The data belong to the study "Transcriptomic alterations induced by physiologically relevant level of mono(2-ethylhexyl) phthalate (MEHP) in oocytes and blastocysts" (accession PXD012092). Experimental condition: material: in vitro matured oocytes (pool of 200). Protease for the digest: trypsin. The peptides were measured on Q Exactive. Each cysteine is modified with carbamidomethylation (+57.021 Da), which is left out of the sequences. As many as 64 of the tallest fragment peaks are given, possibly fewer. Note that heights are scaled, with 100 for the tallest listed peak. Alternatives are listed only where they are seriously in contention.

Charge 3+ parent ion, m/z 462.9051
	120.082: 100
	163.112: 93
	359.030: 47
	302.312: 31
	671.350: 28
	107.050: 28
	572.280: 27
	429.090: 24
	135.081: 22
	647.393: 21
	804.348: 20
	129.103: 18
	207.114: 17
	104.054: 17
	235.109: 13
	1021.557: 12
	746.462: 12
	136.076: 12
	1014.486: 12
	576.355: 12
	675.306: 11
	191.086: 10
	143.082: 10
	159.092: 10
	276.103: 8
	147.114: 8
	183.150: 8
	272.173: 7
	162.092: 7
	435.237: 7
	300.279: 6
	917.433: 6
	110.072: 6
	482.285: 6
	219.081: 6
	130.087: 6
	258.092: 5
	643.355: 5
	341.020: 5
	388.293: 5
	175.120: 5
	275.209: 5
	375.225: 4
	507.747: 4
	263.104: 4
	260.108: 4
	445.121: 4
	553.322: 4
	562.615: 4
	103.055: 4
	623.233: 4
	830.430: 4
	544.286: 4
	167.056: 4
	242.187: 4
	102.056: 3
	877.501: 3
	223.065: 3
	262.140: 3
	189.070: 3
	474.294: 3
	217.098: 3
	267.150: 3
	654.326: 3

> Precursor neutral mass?
The expression (m/z − 1.00728) × 3 evaluates to 1385.693 Da.

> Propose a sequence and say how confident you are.
FSMGSMVAGMLKK, probability 99%

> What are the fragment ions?
147.11 [y_1] | 275.21 [y_2] | 388.29 [y_3] | 576.36 [y_5] | 647.39 [y_6] | 746.46 [y_7] | 877.50 [y_8] | 1021.56 [y_10] | 235.11 [b_2] | 129.10 [y_1-H2O] | 130.09 [y_1-NH3] | 217.10 [b_2-H2O] | 623.23 [b_6-H2O] | 207.11 [a_2] | 258.09 [internal SMG-H2O] | 260.11 [internal AGM] | 276.10 [internal SMG] | 104.05 [immonium M] | 120.08 [immonium F]

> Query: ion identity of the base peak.
m/z: 120.082 | Ion: immonium F | Description: the immonium ion of phenylalanine

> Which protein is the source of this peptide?
Complex I assembly factor ACAD9, mitochondrial (ACAD9, A0A3Q1MP25), residues 304 to 316.

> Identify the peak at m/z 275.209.
For m/z 275.209, the assignment is y_2: the last 2 residues (KK), charge 1+.